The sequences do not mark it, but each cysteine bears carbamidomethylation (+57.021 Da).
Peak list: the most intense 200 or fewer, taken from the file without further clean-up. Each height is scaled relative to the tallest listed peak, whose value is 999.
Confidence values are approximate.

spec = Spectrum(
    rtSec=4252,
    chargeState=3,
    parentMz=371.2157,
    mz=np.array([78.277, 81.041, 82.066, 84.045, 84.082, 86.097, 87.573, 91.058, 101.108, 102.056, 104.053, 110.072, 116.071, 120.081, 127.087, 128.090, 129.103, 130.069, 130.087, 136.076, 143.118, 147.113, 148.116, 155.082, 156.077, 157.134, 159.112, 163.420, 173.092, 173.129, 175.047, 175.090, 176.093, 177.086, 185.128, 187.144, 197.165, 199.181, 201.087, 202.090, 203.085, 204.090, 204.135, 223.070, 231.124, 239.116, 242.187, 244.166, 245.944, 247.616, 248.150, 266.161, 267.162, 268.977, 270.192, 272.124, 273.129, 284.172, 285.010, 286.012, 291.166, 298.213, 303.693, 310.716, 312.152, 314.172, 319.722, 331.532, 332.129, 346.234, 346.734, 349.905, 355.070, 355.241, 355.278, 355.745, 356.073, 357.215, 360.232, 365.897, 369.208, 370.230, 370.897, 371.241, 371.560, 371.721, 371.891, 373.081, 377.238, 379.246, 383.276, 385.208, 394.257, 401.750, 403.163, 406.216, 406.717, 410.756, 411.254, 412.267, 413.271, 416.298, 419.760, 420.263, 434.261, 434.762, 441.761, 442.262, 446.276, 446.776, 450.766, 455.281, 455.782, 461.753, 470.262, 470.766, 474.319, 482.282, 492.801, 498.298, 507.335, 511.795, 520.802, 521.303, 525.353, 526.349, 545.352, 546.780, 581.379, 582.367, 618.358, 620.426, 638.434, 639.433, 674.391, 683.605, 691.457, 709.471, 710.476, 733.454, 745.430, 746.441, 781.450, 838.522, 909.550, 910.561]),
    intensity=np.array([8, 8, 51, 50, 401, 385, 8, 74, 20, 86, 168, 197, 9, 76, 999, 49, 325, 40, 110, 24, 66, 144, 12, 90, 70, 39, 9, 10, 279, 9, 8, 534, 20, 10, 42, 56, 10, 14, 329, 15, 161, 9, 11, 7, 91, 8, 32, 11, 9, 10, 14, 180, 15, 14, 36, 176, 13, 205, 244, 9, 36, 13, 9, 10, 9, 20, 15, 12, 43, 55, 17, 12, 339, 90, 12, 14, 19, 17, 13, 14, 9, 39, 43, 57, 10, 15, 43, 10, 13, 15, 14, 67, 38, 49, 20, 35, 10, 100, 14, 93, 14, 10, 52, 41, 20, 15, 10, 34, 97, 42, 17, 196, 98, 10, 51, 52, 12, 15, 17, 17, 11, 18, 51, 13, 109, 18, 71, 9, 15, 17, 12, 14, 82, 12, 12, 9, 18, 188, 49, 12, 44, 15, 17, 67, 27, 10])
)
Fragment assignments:
- y1, 147.113
- y2, 284.172
- y3, 412.267
- y4, 525.353
- y5, 638.434
- y5^2, 319.722
- y6, 709.471
- y6^2, 355.241
- y7, 838.522
- y7^2, 419.760
- y8, 909.550
- y8^2, 455.281
- y9^2, 520.802
- b2, 203.085
- b4, 403.163
- y1-H2O, 129.103
- y1-NH3, 130.087
- y2-H2O, 266.161
- y3-H2O, 394.257
- y7-H2O^2, 410.756
- y8-H2O^2, 446.276
- y9-H2O^2, 511.795
- b8-NH3^2, 406.216
- a2, 175.090
- AEA internal, 272.124
- ALI internal, 298.213
- EAL internal, 314.172
- MAE internal, 332.129
- IKH internal, 379.246
- AEAL internal, 385.208
- imm E-H2O, 84.045
- imm K-NH3, 84.082
- imm L/I, 86.097
- imm K, 101.108
- imm E, 102.056
- imm M, 104.053
- imm H, 110.072
- y1 isotope, 148.116
- a2 isotope, 176.093
- b2 isotope, 204.090
- y2-H2O isotope, 267.162
- AEA internal isotope, 273.129
- y6^2 isotope, 355.745
- b8-NH3^2 isotope, 406.717
- y7-H2O^2 isotope, 411.254
- y3 isotope, 413.271
- y7^2 isotope, 420.263
- y8-H2O^2 isotope, 446.776
- y8^2 isotope, 455.782
- y9^2 isotope, 521.303
- y5 isotope, 639.433
- y6 isotope, 710.476
- y8 isotope, 910.561
Call: AMAEALIKHK
Assignment confidence: 0.99
PTMs: none
Formula: C49H86N14O13S
Explained intensity: 53%
Stretches of unproven order: none

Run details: The sample is from Homo sapiens. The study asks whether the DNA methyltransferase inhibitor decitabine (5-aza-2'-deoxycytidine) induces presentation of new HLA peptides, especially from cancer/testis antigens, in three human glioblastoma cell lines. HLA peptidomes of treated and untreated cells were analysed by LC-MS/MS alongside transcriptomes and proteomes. Sample conditions: material: glioblastoma cell line cells. Frag. method: HCD.